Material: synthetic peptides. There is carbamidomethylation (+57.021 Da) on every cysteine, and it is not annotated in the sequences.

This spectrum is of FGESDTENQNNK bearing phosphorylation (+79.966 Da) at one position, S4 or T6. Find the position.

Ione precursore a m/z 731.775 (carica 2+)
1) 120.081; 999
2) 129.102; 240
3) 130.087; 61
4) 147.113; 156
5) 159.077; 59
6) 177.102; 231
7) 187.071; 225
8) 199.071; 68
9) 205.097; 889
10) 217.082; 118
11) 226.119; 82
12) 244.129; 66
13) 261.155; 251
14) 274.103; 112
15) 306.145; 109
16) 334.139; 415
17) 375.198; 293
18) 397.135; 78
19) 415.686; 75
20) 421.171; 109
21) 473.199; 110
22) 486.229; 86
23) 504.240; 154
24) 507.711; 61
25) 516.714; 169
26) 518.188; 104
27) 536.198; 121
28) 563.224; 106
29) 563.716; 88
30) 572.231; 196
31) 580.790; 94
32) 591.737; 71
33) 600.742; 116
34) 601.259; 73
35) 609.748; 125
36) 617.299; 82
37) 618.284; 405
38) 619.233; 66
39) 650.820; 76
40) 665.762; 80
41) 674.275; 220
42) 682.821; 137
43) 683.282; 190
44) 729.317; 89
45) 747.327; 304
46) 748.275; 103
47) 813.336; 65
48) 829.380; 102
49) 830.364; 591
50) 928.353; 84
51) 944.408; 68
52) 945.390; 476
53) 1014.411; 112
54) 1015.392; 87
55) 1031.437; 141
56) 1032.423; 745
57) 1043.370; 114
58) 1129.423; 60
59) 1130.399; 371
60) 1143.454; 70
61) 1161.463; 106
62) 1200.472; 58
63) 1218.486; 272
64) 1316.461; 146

T6 is the modified position, so the peptide reads FGESDT(+79.97)ENQNNK. The ions b4 at 421.171 and b5 at 536.198 fit T6 and not S4.

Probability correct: 98%
Fragment annotation:
m/z 120.081: imm F
m/z 129.102: y1-H2O
m/z 130.087: y1-NH3
m/z 147.113: y1
m/z 159.077: int GE-CO
m/z 177.102: a2
m/z 187.071: int GE
m/z 199.071: int ES-H2O
m/z 205.097: b2
m/z 217.082: int ES
m/z 244.129: y2-NH3
m/z 261.155: y2
m/z 274.103: int GES
m/z 306.145: a3
m/z 334.139: b3
m/z 375.198: y3
m/z 421.171: b4
m/z 486.229: y4-NH3
m/z 518.188: b5-H2O
m/z 536.198: b5
m/z 617.299: y5
m/z 619.233: b6-H3PO4
m/z 729.317: y6-NH3
m/z 748.275: b7-H3PO4
m/z 829.380: y7-H3PO4
m/z 944.408: y8-H3PO4
m/z 1031.437: y9-H3PO4
m/z 1129.423: y9